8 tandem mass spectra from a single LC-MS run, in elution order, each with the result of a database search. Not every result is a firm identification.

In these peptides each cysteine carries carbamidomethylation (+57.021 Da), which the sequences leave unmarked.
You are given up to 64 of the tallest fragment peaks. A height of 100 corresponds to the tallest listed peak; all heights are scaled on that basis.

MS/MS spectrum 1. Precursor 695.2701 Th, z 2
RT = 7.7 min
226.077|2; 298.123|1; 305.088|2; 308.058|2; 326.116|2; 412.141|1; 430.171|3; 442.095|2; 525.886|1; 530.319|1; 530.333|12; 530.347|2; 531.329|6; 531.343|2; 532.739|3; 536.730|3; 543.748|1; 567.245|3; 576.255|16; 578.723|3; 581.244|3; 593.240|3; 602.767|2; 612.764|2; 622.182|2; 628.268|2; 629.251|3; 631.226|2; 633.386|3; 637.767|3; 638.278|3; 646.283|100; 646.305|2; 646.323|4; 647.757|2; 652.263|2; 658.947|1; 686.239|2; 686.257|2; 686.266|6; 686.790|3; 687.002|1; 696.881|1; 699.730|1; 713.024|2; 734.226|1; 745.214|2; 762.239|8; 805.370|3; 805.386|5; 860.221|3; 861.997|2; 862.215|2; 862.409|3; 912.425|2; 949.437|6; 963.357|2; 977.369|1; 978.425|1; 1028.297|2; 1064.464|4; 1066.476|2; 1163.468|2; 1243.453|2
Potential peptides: {"S(ph)ASDSGCDPASKK": "fair", "SAS(ph)DSGCDPASKK": "speculative"}
The peaks do not settle the modification site.
Neutral mass: 1388.526 Da
Peaks accounted for (top candidate):
226.077|2 none; 298.123|1 none; 305.088|2 none; 308.058|2 b3-H2O; 326.116|2 none; 412.141|1 none; 430.171|3 none; 442.095|2 none; 525.886|1 none; 530.319|1 none; 530.333|12 y5; 530.347|2 none; 531.329|6 none; 531.343|2 none; 532.739|3 y10^2; 536.730|3 none; 543.748|1 none; 567.245|3 y11-H2O^2; 576.255|16 y11^2; 578.723|3 none; 581.244|3 none; 593.240|3 none; 602.767|2 y12-H2O^2; 612.764|2 none; 622.182|2 none; 628.268|2 none; 629.251|3 none; 631.226|2 none; 633.386|3 none; 637.767|3 none; 638.278|3 none; 646.283|100 precursor-H3PO4^2; 646.305|2 none; 646.323|4 none; 647.757|2 none; 652.263|2 none; 658.947|1 none; 686.239|2 none; 686.257|2 none; 686.266|6 precursor-H2O^2; 686.790|3 none; 687.002|1 none; 696.881|1 none; 699.730|1 none; 713.024|2 none; 734.226|1 none; 745.214|2 none; 762.239|8 b8-H3PO4; 805.370|3 none; 805.386|5 y7; 860.221|3 b8; 861.997|2 none; 862.215|2 none; 862.409|3 y8; 912.425|2 none; 949.437|6 y9; 963.357|2 none; 977.369|1 none; 978.425|1 none; 1028.297|2 b10; 1064.464|4 y10; 1066.476|2 none; 1163.468|2 none; 1243.453|2 b12

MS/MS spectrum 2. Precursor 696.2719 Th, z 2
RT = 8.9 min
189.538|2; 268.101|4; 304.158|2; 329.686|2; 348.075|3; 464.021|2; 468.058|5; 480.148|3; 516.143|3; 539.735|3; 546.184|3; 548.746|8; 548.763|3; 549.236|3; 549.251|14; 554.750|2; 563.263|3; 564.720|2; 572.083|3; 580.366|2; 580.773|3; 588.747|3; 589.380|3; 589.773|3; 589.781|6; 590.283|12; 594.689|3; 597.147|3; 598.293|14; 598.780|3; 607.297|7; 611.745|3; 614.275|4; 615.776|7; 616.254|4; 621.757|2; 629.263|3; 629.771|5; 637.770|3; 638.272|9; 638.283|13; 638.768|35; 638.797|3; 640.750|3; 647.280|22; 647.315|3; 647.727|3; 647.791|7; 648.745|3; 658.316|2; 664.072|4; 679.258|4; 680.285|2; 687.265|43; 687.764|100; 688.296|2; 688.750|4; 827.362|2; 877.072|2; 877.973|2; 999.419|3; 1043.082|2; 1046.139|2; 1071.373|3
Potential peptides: {"QS(ph)PSSS(ph)PTRER": "tentative", "QS(ph)PSS(ph)SPTRER": "speculative", "QS(ph)PSSSPT(ph)RER": "speculative"}
The peaks do not settle the modification site.
Neutral mass: 1390.529 Da
Peaks accounted for (top candidate):
189.538|2 none; 268.101|4 none; 304.158|2 y2; 329.686|2 y5^2; 348.075|3 none; 464.021|2 none; 468.058|5 none; 480.148|3 b4; 516.143|3 none; 539.735|3 y9-H2O^2; 546.184|3 none; 548.746|8 y9^2; 548.763|3 none; 549.236|3 none; 549.251|14 none; 554.750|2 none; 563.263|3 none; 564.720|2 none; 572.083|3 none; 580.366|2 none; 580.773|3 none; 588.747|3 none; 589.380|3 none; 589.773|3 none; 589.781|6 none; 590.283|12 none; 594.689|3 none; 597.147|3 none; 598.293|14 none; 598.780|3 none; 607.297|7 none; 611.745|3 none; 614.275|4 none; 615.776|7 none; 616.254|4 none; 621.757|2 none; 629.263|3 none; 629.771|5 none; 637.770|3 none; 638.272|9 none; 638.283|13 none; 638.768|35 none; 638.797|3 none; 640.750|3 none; 647.280|22 precursor-H3PO4^2; 647.315|3 none; 647.727|3 none; 647.791|7 none; 648.745|3 none; 658.316|2 none; 664.072|4 none; 679.258|4 none; 680.285|2 none; 687.265|43 precursor-H2O^2; 687.764|100 precursor-NH3^2; 688.296|2 none; 688.750|4 none; 827.362|2 none; 877.072|2 none; 877.973|2 none; 999.419|3 y8; 1043.082|2 none; 1046.139|2 none; 1071.373|3 b9-NH3

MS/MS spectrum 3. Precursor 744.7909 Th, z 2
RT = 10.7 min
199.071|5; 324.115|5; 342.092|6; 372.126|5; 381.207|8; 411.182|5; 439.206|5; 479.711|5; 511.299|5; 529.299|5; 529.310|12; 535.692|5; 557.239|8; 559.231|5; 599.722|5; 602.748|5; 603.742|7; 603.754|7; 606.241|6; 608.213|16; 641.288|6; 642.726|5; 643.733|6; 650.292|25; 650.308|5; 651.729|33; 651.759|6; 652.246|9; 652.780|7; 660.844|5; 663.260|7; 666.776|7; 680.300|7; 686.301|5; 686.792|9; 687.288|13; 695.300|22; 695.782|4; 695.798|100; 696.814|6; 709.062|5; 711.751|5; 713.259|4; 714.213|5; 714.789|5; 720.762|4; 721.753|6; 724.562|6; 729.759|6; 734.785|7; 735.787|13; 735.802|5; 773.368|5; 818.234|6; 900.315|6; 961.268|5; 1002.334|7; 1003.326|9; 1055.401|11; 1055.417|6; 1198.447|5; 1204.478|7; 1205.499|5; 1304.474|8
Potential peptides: {"SVSCS(ph)DEDEKPR": "good"}
Calculated monoisotopic mass: 1487.5600 Da
Mass error: +4.9 ppm
Matched intensity: 36%
Neutral mass: 1487.567 Da
Peaks accounted for:
199.071|5 none; 324.115|5 none; 342.092|6 none; 372.126|5 none; 381.207|8 none; 411.182|5 none; 439.206|5 none; 479.711|5 none; 511.299|5 y4-H2O; 529.299|5 none; 529.310|12 y4; 535.692|5 none; 557.239|8 none; 559.231|5 y9-H3PO4^2; 599.722|5 none; 602.748|5 y10-H3PO4^2; 603.742|7 none; 603.754|7 none; 606.241|6 none; 608.213|16 y9^2; 641.288|6 none; 642.726|5 y10-H2O^2; 643.733|6 none; 650.292|25 none; 650.308|5 none; 651.729|33 y10^2; 651.759|6 none; 652.246|9 none; 652.780|7 none; 660.844|5 none; 663.260|7 none; 666.776|7 none; 680.300|7 none; 686.301|5 none; 686.792|9 none; 687.288|13 none; 695.300|22 none; 695.782|4 none; 695.798|100 precursor-H3PO4^2; 696.814|6 none; 709.062|5 none; 711.751|5 none; 713.259|4 none; 714.213|5 none; 714.789|5 none; 720.762|4 none; 721.753|6 none; 724.562|6 none; 729.759|6 none; 734.785|7 none; 735.787|13 none; 735.802|5 none; 773.368|5 y6; 818.234|6 none; 900.315|6 none; 961.268|5 none; 1002.334|7 none; 1003.326|9 none; 1055.401|11 y8; 1055.417|6 none; 1198.447|5 none; 1204.478|7 y10-H3PO4; 1205.499|5 none; 1304.474|8 none

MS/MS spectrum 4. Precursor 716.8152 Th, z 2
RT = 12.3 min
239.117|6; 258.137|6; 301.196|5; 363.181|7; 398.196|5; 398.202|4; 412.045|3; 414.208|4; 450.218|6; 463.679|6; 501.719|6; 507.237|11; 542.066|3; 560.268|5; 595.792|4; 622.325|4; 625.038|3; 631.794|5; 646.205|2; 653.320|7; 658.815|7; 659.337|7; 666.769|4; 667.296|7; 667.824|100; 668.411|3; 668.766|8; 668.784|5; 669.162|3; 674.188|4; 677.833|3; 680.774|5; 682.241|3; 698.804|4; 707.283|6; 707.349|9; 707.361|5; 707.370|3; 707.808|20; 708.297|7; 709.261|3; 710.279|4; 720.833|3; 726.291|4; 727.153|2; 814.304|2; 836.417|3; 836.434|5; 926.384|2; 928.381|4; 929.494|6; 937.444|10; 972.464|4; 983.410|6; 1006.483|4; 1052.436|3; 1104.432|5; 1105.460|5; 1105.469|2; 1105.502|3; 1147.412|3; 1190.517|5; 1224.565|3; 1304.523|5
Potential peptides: {"KAES(ph)TESIGSSEK": "firm"}
Calculated monoisotopic mass: 1431.6130 Da
Mass error: +2.0 ppm
Matched intensity: 48%
Neutral mass: 1431.616 Da
Peaks accounted for:
239.117|6 none; 258.137|6 none; 301.196|5 none; 363.181|7 y3; 398.196|5 none; 398.202|4 b4-H3PO4; 412.045|3 none; 414.208|4 none; 450.218|6 y4; 463.679|6 none; 501.719|6 none; 507.237|11 y5; 542.066|3 none; 560.268|5 none; 595.792|4 none; 622.325|4 none; 625.038|3 none; 631.794|5 none; 646.205|2 none; 653.320|7 none; 658.815|7 none; 659.337|7 none; 666.769|4 none; 667.296|7 none; 667.824|100 precursor-H3PO4^2; 668.411|3 none; 668.766|8 none; 668.784|5 none; 669.162|3 none; 674.188|4 none; 677.833|3 none; 680.774|5 none; 682.241|3 none; 698.804|4 none; 707.283|6 none; 707.349|9 none; 707.361|5 y7; 707.370|3 none; 707.808|20 precursor-H2O^2; 708.297|7 precursor-NH3^2; 709.261|3 none; 710.279|4 none; 720.833|3 none; 726.291|4 none; 727.153|2 none; 814.304|2 none; 836.417|3 none; 836.434|5 none; 926.384|2 b8; 928.381|4 none; 929.494|6 none; 937.444|10 y9; 972.464|4 b10-H3PO4; 983.410|6 b9; 1006.483|4 y10-H3PO4; 1052.436|3 b10-H2O; 1104.432|5 y10; 1105.460|5 none; 1105.469|2 none; 1105.502|3 none; 1147.412|3 none; 1190.517|5 none; 1224.565|3 none; 1304.523|5 y12

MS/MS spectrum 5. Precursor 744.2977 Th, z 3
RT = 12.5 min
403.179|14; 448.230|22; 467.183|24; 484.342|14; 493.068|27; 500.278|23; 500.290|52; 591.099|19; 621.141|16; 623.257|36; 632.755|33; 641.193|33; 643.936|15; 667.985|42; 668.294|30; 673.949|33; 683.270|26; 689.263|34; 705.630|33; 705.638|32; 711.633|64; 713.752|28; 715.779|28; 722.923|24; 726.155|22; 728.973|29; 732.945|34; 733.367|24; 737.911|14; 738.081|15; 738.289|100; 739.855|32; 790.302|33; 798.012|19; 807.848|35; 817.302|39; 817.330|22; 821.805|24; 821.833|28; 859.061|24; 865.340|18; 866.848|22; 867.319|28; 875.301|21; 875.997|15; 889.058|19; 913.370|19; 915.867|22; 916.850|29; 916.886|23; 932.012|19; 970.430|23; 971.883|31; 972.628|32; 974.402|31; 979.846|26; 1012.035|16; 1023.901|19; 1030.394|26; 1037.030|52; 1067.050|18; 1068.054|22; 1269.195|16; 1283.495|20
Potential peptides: {"GQSQTSPDHRSDTS(ph)S(ph)PEVR": "tentative", "GQSQTSPDHRSDT(ph)SS(ph)PEVR": "speculative", "GQSQTSPDHRS(ph)DTSS(ph)PEVR": "speculative"}
The peaks do not settle the modification site.
Neutral mass: 2229.871 Da
Peaks accounted for (top candidate):
403.179|14 none; 448.230|22 none; 467.183|24 none; 484.342|14 none; 493.068|27 none; 500.278|23 y4; 500.290|52 none; 591.099|19 none; 621.141|16 none; 623.257|36 none; 632.755|33 none; 641.193|33 none; 643.936|15 none; 667.985|42 none; 668.294|30 b7-H2O; 673.949|33 none; 683.270|26 none; 689.263|34 none; 705.630|33 none; 705.638|32 none; 711.633|64 precursor-H3PO4^3; 713.752|28 none; 715.779|28 y11^2; 722.923|24 none; 726.155|22 none; 728.973|29 none; 732.945|34 none; 733.367|24 none; 737.911|14 none; 738.081|15 none; 738.289|100 precursor-H2O^3; 739.855|32 none; 790.302|33 none; 798.012|19 none; 807.848|35 none; 817.302|39 b15-H3PO4^2; 817.330|22 none; 821.805|24 y13^2; 821.833|28 none; 859.061|24 none; 865.340|18 y14^2; 866.848|22 none; 867.319|28 none; 875.301|21 none; 875.997|15 none; 889.058|19 none; 913.370|19 none; 915.867|22 y15^2; 916.850|29 none; 916.886|23 none; 932.012|19 none; 970.430|23 none; 971.883|31 none; 972.628|32 none; 974.402|31 y17-H3PO4^2; 979.846|26 none; 1012.035|16 none; 1023.901|19 none; 1030.394|26 none; 1037.030|52 none; 1067.050|18 none; 1068.054|22 none; 1269.195|16 none; 1283.495|20 none

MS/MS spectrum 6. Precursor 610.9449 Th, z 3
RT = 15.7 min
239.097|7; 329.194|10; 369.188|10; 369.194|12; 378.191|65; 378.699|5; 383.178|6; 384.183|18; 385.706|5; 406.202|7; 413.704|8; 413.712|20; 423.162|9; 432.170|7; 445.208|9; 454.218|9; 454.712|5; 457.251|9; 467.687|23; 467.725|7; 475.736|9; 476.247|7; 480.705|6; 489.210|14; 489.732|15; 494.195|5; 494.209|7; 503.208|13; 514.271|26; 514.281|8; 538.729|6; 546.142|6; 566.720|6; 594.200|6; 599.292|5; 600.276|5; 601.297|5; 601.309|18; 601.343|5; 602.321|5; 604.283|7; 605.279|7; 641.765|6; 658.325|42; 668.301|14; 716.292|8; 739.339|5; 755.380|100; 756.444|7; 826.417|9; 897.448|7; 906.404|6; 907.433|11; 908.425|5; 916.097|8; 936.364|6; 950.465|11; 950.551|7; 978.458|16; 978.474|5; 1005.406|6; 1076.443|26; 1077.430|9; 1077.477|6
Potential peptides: {"TERPDS(ph)PAAAPGSGGAPGR": "fair", "T(ph)ERPDSPAAAPGSGGAPGR": "speculative"}
The peaks do not settle the modification site.
Neutral mass: 1829.813 Da
Peaks accounted for (top candidate):
239.097|7 none; 329.194|10 y3; 369.188|10 b3-H2O; 369.194|12 none; 378.191|65 y9^2; 378.699|5 none; 383.178|6 b7-H3PO4^2; 384.183|18 none; 385.706|5 none; 406.202|7 none; 413.704|8 none; 413.712|20 y10^2; 423.162|9 b7-H2O^2; 432.170|7 b7^2; 445.208|9 none; 454.218|9 b9-H3PO4^2; 454.712|5 none; 457.251|9 y5; 467.687|23 b8^2; 467.725|7 none; 475.736|9 y12-H2O^2; 476.247|7 none; 480.705|6 none; 489.210|14 none; 489.732|15 b10-H3PO4^2; 494.195|5 b9-H2O^2; 494.209|7 none; 503.208|13 b9^2; 514.271|26 y6; 514.281|8 none; 538.729|6 b10^2; 546.142|6 none; 566.720|6 none; 594.200|6 none; 599.292|5 none; 600.276|5 none; 601.297|5 none; 601.309|18 y7; 601.343|5 none; 602.321|5 none; 604.283|7 none; 605.279|7 precursor-NH3^3; 641.765|6 none; 658.325|42 y8; 668.301|14 b6-H3PO4; 716.292|8 b15^2; 739.339|5 none; 755.380|100 y9; 756.444|7 none; 826.417|9 y10; 897.448|7 y11; 906.404|6 none; 907.433|11 b9-H3PO4; 908.425|5 none; 916.097|8 none; 936.364|6 none; 950.465|11 y12-H2O; 950.551|7 none; 978.458|16 b10-H3PO4; 978.474|5 none; 1005.406|6 b9; 1076.443|26 b10; 1077.430|9 none; 1077.477|6 none

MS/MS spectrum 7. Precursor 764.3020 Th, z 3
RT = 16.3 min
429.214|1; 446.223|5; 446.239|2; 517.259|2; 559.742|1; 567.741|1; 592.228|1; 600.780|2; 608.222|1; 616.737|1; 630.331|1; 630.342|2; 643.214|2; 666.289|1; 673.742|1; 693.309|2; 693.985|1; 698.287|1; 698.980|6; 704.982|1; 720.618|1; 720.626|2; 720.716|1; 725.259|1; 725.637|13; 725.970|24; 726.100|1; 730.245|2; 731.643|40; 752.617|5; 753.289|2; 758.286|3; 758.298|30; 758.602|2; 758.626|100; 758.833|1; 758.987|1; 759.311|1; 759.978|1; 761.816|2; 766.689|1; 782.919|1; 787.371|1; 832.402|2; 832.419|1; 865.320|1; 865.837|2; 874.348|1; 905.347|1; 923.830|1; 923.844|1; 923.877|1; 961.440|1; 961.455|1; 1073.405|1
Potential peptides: {"QRGS(ph)ETGS(ph)ETHESDLAPSDK": "speculative", "QRGSET(ph)GS(ph)ETHESDLAPSDK": "speculative", "QRGS(ph)ET(ph)GSETHESDLAPSDK": "speculative", "QRGSETGS(ph)ET(ph)HESDLAPSDK": "speculative"}
The peaks do not settle the modification site.
Neutral mass: 2289.884 Da
Peaks accounted for (top candidate):
429.214|1 none; 446.223|5 y4; 446.239|2 none; 517.259|2 y5; 559.742|1 none; 567.741|1 none; 592.228|1 none; 600.780|2 none; 608.222|1 none; 616.737|1 b11-H3PO4^2; 630.331|1 none; 630.342|2 y6; 643.214|2 none; 666.289|1 none; 673.742|1 none; 693.309|2 none; 693.985|1 none; 698.287|1 none; 698.980|6 none; 704.982|1 none; 720.618|1 none; 720.626|2 none; 720.716|1 none; 725.259|1 none; 725.637|13 none; 725.970|24 none; 726.100|1 none; 730.245|2 b12^2; 731.643|40 precursor-H3PO4^3; 752.617|5 none; 753.289|2 none; 758.286|3 none; 758.298|30 precursor-H2O^3; 758.602|2 none; 758.626|100 precursor-NH3^3; 758.833|1 none; 758.987|1 none; 759.311|1 none; 759.978|1 none; 761.816|2 none; 766.689|1 none; 782.919|1 none; 787.371|1 none; 832.402|2 y8; 832.419|1 none; 865.320|1 b8-H3PO4; 865.837|2 none; 874.348|1 b16-H3PO4^2; 905.347|1 none; 923.830|1 none; 923.844|1 none; 923.877|1 none; 961.440|1 y9; 961.455|1 none; 1073.405|1 y19-NH3^2

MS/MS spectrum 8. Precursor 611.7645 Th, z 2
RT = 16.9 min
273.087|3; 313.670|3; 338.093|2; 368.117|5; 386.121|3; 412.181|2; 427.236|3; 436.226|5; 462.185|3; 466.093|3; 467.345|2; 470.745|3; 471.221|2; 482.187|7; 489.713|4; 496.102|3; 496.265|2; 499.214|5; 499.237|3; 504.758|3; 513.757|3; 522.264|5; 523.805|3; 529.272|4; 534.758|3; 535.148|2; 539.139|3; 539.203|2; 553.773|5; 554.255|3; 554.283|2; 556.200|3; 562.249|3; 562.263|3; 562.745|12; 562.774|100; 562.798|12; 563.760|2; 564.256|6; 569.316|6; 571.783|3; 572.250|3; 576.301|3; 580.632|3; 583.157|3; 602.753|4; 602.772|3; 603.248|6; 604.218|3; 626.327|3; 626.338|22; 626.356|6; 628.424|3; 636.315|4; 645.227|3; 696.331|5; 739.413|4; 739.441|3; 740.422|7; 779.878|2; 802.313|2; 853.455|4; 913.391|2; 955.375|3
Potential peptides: {"S(ph)DSNLGGHSIR": "firm"}
Calculated monoisotopic mass: 1221.5139 Da
Mass error: +0.4 ppm
Matched intensity: 47%
Neutral mass: 1221.514 Da
Peaks accounted for:
273.087|3 none; 313.670|3 y6^2; 338.093|2 none; 368.117|5 none; 386.121|3 b4-H3PO4; 412.181|2 none; 427.236|3 y8^2; 436.226|5 none; 462.185|3 none; 466.093|3 b4-H2O; 467.345|2 none; 470.745|3 y9^2; 471.221|2 none; 482.187|7 none; 489.713|4 none; 496.102|3 none; 496.265|2 none; 499.214|5 b5-H3PO4; 499.237|3 none; 504.758|3 none; 513.757|3 none; 522.264|5 none; 523.805|3 none; 529.272|4 none; 534.758|3 none; 535.148|2 none; 539.139|3 none; 539.203|2 none; 553.773|5 none; 554.255|3 none; 554.283|2 none; 556.200|3 none; 562.249|3 none; 562.263|3 none; 562.745|12 none; 562.774|100 precursor-H3PO4^2; 562.798|12 none; 563.760|2 none; 564.256|6 none; 569.316|6 y5; 571.783|3 none; 572.250|3 none; 576.301|3 none; 580.632|3 none; 583.157|3 none; 602.753|4 precursor-H2O^2; 602.772|3 none; 603.248|6 precursor-NH3^2; 604.218|3 none; 626.327|3 none; 626.338|22 y6; 626.356|6 none; 628.424|3 none; 636.315|4 none; 645.227|3 none; 696.331|5 none; 739.413|4 y7; 739.441|3 none; 740.422|7 none; 779.878|2 none; 802.313|2 none; 853.455|4 y8; 913.391|2 none; 955.375|3 none

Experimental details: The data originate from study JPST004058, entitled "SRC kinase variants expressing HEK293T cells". The material is from Homo sapiens. Sample conditions: strain: HEK293T; material: cell lysate; extract: TiO2 phosphopeptide enrichment. Protein digestion was performed with trypsin.